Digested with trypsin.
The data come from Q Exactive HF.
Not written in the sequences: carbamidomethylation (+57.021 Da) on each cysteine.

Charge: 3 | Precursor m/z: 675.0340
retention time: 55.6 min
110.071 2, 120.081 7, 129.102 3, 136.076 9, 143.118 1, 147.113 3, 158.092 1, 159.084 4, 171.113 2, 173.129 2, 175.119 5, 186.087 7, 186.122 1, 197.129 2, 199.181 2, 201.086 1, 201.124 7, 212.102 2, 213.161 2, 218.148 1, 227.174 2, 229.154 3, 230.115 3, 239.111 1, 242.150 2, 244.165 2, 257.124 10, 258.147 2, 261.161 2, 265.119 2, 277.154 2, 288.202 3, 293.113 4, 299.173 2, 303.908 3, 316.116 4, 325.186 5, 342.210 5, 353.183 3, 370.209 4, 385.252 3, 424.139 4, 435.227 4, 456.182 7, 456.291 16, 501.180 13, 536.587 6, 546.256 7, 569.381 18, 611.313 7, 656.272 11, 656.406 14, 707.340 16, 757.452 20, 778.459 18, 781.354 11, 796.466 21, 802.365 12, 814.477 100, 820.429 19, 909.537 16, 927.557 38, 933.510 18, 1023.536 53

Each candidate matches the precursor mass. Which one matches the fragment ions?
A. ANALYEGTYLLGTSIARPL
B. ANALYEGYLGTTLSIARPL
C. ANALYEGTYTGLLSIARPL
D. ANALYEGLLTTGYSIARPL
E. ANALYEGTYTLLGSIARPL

A
How many b and y ions does each candidate match? 11 for A, 8 for B, 8 for C, 8 for D and 8 for E.

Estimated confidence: 99%
Fragment matches: 229.154 y2, 385.252 y3, 456.291 y4, 569.381 y5, 656.406 y6, 757.452 y7, 814.477 y8, 927.557 y9, 186.087 b2, 257.124 b3, 370.209 b4, 796.466 y8-H2O, 239.111 b3-H2O, 353.183 b4-NH3, 802.365 b8-H2O, 158.092 a2, 342.210 a4, 143.118 int LG-CO, 171.113 int LG, 173.129 int SI-CO, 199.181 int LL-CO, 201.124 int SI, 227.174 int LL, 265.119 int TY, 277.154 int LY, 293.113 int YE, 136.076 immonium Y